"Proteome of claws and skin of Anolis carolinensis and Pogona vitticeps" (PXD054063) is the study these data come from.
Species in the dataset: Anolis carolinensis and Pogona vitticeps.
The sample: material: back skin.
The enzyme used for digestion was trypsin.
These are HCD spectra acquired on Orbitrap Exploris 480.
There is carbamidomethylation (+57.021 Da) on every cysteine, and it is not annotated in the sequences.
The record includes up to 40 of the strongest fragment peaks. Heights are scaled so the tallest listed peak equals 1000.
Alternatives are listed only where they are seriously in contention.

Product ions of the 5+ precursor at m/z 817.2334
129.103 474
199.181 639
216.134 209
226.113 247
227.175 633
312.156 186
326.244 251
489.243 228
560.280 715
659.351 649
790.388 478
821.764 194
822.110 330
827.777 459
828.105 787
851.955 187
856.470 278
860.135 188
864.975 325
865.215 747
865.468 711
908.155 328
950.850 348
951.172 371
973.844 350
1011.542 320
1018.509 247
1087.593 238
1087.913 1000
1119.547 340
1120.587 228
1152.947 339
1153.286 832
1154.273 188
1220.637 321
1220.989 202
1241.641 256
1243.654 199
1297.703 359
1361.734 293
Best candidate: SKEIIDEIIRYENVILAHENTIQQLTDLMVANNNK [0.90]
PTMs: none; Formula: C177H293N49O59S; Error: +3.7 ppm; Explained intensity: 45%; Cleavages seen: 12 of 34; Protein: Fibrinogen gamma chain (FGG, A0A6J0SKW6); Organism: Pogona vitticeps
Interpreted peaks:
m/z 129.103: y1-H2O
m/z 216.134: b2
m/z 326.244: int(VIL)
m/z 489.243: y4
m/z 560.280: y5
m/z 659.351: y6
m/z 790.388: y7
m/z 827.777: b21+++
m/z 828.105: b21+++ isotope
m/z 851.955: b14++
m/z 865.468: b22+++
m/z 908.155: b23+++
m/z 950.850: b24+++
m/z 1018.509: y9
m/z 1119.547: y10
m/z 1297.703: b22++
m/z 1361.734: b23++